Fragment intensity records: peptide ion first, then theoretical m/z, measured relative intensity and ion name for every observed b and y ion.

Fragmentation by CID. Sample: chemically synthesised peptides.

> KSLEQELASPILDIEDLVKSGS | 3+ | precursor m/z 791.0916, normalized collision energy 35
-----
* 239.137   1 y5++
* 250.103   2 y3
* 329.218   1 b3
* 353.193   1 y7++
* 358.185   1 b6++
* 378.198   19 y4
* 450.245   1 b8++
* 458.261   2 b4
* 474.256   1 y9++
* 477.267   6 y5
* 493.761   2 b9++
* 542.288   2 b10++
* 586.320   2 b5
* 588.311   2 y11++
* 590.351   3 y6
* 598.830   4 b11++
* 655.372   7 b12++
* 693.380   4 y13++
* 705.378   6 y7
* 712.885   10 b13++
* 715.362   4 b6
* 769.427   20 b14++
* 772.414   14 y15++
* 828.446   4 b7
* 833.949   20 b15++
* 834.420   20 y8
* 891.462   11 b16++
* 893.478   2 y17++
* 899.483   9 b8
* 948.004   25 b17++
* 957.507   1 y18++
* 986.515   12 b9
* 997.538   100 b18++
* 1022.028   1 y19++
* 1061.586   85 b19++
* 1062.531   37 y10
* 1078.570   1 y20++
* 1083.568   1 b10
* 1105.102   37 b20++
* 1122.086   1 y21++
* 1133.612   17 b21++
* 1175.615   1 y11
* 1196.652   4 b11
* 1288.699   1 y12
* 1309.736   2 b12
* 1385.752   1 y13
* 1424.763   1 b13
* 1472.784   1 y14
* 1537.847   1 b14
* 1543.821   1 y15
* 1666.890   1 b15
* 1781.917   1 b16
* 1895.001   1 b17
* 1914.007   1 y18
* 1994.069   1 b18
-----

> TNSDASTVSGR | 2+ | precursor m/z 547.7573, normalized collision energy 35
-----
* 175.119   3 y1
* 216.098   20 b2
* 232.140   6 y2
* 303.130   15 b3
* 319.172   64 y3
* 339.182   3 y7++
* 418.157   70 b4
* 418.241   70 y4
* 440.212   15 y9++
* 489.194   44 b5
* 519.289   44 y5
* 576.226   3 b6
* 606.321   91 y6
* 677.274   37 b7
* 677.358   37 y7
* 776.342   11 b8
* 792.385   37 y8
* 863.374   6 b9
* 879.417   100 y9
-----

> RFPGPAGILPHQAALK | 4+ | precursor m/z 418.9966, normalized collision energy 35
-----
* 147.113   1 y1
* 166.121   1 y3++
* 201.118   3 b3++
* 223.134   1 y6+++
* 229.629   3 b4++
* 255.485   1 y7+++
* 260.197   1 y2
* 278.156   18 b5++
* 293.180   1 y8+++
* 304.177   4 b2
* 313.674   40 b6++
* 330.875   1 y9+++
* 331.234   1 y3
* 334.198   3 y6++
* 342.185   11 b7++
* 349.882   5 y10+++
* 373.561   1 y11+++
* 381.886   1 b11+++
* 382.724   20 y7++
* 398.727   8 b8++
* 401.230   7 b3
* 402.271   1 y4
* 405.912   100 y12+++
* 439.266   9 y8++
* 448.251   1 b13+++
* 455.269   7 b9++
* 457.270   2 y14+++
* 458.251   52 b4
* 495.808   14 y9++
* 503.795   1 b10++
* 506.293   1 y15+++
* 509.625   1 b15+++
* 524.319   65 y10++
* 530.330   1 y5
* 555.304   1 b5
* 559.838   53 y11++
* 572.325   1 b11++
* 608.364   12 y12++
* 626.341   3 b6
* 636.875   2 y13++
* 667.389   1 y6
* 683.362   2 b7
* 685.401   1 y14++
* 707.391   1 b14++
* 764.441   3 y7
* 796.446   1 b8
* 877.525   1 y8
* 909.531   1 b9
-----

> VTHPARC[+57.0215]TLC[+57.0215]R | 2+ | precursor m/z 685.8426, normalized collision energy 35
-----
* 335.150   13 y2
* 338.182   87 b3
* 355.160   2 y5++
* 433.210   1 y6++
* 448.234   12 y3
* 468.729   2 y7++
* 506.272   8 b5
* 517.255   97 y8++
* 549.281   38 y4
* 585.785   100 y9++
* 598.787   17 b10++
* 636.308   33 y10++
* 662.373   56 b6
* 709.312   63 y5
* 822.404   12 b7
* 923.452   13 b8
* 936.450   9 y7
* 1033.503   18 y8
* 1036.536   59 b9
* 1170.562   1 y9
* 1196.566   43 b10
-----

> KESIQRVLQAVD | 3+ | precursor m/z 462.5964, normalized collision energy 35
-----
* 129.576   1 b2++
* 134.045   6 y1
* 173.092   1 b3++
* 233.113   4 y2
* 258.145   1 b2
* 293.663   1 b5++
* 304.150   2 y3
* 345.177   1 b3
* 371.714   1 b6++
* 421.248   1 b7++
* 432.209   2 y4
* 477.790   6 b8++
* 521.306   1 y9++
* 541.819   20 b9++
* 545.293   1 y5
* 577.338   81 b10++
* 586.320   1 b5
* 626.872   100 b11++
* 644.361   1 y6
* 742.421   1 b6
* 800.462   1 y7
* 841.489   1 b7
* 928.521   1 y8
* 954.573   1 b8
* 1082.632   1 b9
* 1153.669   1 b10
-----